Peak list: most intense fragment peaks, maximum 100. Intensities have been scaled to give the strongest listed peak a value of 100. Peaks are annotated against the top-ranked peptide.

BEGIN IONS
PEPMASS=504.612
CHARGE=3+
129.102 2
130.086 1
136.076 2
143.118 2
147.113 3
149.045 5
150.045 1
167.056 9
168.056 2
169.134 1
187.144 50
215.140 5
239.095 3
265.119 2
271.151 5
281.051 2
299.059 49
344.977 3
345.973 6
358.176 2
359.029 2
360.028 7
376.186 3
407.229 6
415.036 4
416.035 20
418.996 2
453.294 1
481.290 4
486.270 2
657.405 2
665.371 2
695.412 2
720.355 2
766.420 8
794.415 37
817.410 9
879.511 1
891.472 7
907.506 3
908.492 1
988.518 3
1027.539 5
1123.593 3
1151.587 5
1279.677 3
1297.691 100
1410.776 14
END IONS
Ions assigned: 147.113 -> y1 +K, 407.229 -> y3 +PY, 720.355 -> y6 +SEP, 817.410 -> y7 +P, 1027.539 -> y9 +PL, 1297.691 -> y12 +GGR, 1410.776 -> y13 +L, 215.140 -> b2 +TL, 695.412 -> b7, 879.511 -> b9 +PS, 129.102 -> y1-H2O, 130.086 -> y1-NH3, 486.270 -> y4-H2O, 1279.677 -> y12-H2O, 187.144 -> a2, 271.151 -> GGR internal, 358.176 -> PPY internal, 136.076 -> imm. Y
First choice: TLGGRPLPSEPPYK (99%)
PTMs: none
Chemical formula: C69H110N18O20
Theoretical neutral mass: 1510.8144 Da
Matched intensity: 52%
Bonds covered: 8 of 13
Protein: Eukaryotic translation initiation factor 4H isoform X1 (LOC113502863, A0A7E5WJ90)
Residues: 27-40
Organism: Trichoplusia ni
Precursor neutral mass: 1510.814 Da
Order not shown by the fragments: G3-R5, P6-L7, E10-P11, P12-Y13

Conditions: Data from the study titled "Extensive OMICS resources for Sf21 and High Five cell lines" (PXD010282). The study covers Spodoptera frugiperda and Trichoplusia ni. The protein sample was treated with trypsin for digestion. These are deconvoluted peaks, so an ion of higher charge, the precursor included, can appear at its 1+ m/z.